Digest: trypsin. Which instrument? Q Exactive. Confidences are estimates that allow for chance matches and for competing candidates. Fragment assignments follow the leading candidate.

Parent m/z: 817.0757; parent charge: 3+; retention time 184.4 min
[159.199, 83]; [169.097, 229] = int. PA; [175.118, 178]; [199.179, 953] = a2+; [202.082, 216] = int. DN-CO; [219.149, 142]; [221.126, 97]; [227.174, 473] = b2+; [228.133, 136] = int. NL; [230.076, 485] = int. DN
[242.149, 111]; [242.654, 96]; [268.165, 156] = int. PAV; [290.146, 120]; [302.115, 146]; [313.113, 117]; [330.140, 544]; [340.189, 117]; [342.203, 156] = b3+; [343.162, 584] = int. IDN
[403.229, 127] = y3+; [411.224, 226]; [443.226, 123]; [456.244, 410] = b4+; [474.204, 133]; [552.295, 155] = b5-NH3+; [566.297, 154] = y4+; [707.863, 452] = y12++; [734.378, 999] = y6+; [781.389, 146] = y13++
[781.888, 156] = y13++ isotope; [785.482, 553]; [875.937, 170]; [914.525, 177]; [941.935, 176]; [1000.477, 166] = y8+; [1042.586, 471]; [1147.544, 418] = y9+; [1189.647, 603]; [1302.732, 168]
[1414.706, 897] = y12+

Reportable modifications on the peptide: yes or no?
Negative.

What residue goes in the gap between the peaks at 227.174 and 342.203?
A residue mass of 115.027, that of aspartate (D), matches the observed gap of 115.029.

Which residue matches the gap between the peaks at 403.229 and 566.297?
The residue matching the gap of 163.068 is tyrosine (Y), residue mass 163.063.

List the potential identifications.
LIDNLMSTFPAVFEHPAYQQK
Conf.: 0.99
Next best: none